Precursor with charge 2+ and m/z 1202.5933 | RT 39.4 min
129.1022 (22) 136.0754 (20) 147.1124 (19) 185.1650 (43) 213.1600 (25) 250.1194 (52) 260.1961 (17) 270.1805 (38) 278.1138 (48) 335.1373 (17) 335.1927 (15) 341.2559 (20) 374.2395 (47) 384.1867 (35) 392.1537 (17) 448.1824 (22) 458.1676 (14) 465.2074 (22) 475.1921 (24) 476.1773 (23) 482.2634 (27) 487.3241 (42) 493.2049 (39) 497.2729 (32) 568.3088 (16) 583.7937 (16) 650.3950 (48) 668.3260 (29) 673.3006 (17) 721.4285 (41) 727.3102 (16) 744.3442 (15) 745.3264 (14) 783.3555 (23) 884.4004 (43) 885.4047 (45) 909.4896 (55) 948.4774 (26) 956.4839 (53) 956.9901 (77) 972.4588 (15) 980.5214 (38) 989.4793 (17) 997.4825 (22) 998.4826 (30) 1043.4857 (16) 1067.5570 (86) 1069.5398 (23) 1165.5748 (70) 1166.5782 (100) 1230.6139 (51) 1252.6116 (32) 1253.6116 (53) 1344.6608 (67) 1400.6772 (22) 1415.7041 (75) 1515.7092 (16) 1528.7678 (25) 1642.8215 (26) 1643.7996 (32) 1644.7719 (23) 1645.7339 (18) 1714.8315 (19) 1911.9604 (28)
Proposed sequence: NYGGTPTANLANYSAGMAYLNLK - 90%
Modified residues: none | Calculated mass: 2403.1529 Da | Precursor mass error: +8.0 ppm | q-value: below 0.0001 | From protein: Tetratricopeptide TPR_2 repeat-containing protein (Celly_0260, F0RH57) | Position in protein: 126-148 | Organism: Cellulophaga lytica | Precursor neutral mass: 2403.172 Da
Fragment matches:
- 129.1022: y1-H2O
- 136.0754: immonium Y
- 147.1124: y1
- 250.1194: a2
- 260.1961: y2
- 278.1138: b2
- 335.1373: b3
- 374.2395: y3
- 384.1867: int PTAN
- 392.1537: b4
- 465.2074: a5
- 475.1921: b5-H2O
- 476.1773: b5-NH3
- 487.3241: y4
- 493.2049: b5
- 497.2729: int PTANL
- 568.3088: int PTANLA
- 650.3950: y5
- 673.3006: b7-H2O
- 721.4285: y6
- 909.4896: y8
- 956.4839: y18++
- 956.9901: y18++ iso1
- 980.5214: y9
- 989.4793: b10
- 998.4826: y19-NH3++
- 1043.4857: b11-NH3
- 1067.5570: y10
- 1230.6139: y11
- 1344.6608: y12
- 1415.7041: y13
- 1528.7678: y14
- 1642.8215: y15
- 1911.9604: y18

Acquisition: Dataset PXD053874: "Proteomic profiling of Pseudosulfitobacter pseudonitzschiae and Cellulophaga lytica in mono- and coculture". The study covers Cellulophaga lytica and Pseudosulfitobacter pseudonitzschiae. Experimental condition: material: cells from agar colonies; medium: RMAR agar (1.2% agar). For digestion, trypsin was used. Spectra from Orbitrap Exploris 480, fragmentation method HCD.